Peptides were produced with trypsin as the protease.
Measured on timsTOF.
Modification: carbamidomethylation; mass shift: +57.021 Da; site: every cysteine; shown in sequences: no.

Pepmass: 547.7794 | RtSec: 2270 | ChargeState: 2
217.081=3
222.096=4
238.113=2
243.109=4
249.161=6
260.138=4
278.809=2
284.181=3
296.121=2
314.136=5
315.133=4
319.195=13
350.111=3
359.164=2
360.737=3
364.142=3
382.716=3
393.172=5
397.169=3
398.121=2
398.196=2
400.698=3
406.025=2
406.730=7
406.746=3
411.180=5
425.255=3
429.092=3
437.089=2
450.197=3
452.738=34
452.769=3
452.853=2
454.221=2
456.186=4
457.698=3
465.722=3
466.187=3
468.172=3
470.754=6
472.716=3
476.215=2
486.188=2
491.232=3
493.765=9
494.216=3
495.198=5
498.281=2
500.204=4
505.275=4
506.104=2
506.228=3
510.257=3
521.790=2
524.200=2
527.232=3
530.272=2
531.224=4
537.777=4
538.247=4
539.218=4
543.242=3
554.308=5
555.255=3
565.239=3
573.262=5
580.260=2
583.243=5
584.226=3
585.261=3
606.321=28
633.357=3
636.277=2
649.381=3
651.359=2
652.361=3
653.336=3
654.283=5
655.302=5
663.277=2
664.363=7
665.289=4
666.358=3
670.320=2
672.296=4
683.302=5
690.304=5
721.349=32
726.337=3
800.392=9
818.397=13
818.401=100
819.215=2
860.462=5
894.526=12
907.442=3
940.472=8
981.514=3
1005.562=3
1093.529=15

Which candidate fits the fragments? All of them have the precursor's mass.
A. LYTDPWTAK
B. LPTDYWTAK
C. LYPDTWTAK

The peptide is LYPDTWTAK (C). b and y ions with a match: 4 for A, 3 for B and 6 for C.

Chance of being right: 99%
Annotated peaks:
* 319.195 = y3
* 505.275 = y4
* 606.321 = y5
* 721.349 = y6
* 818.401 = y7
* 491.232 = y8²⁺
* 800.392 = y7-H2O
* 400.698 = y7-H2O²⁺
* 249.161 = a2
* 672.296 = internal-PDTWTA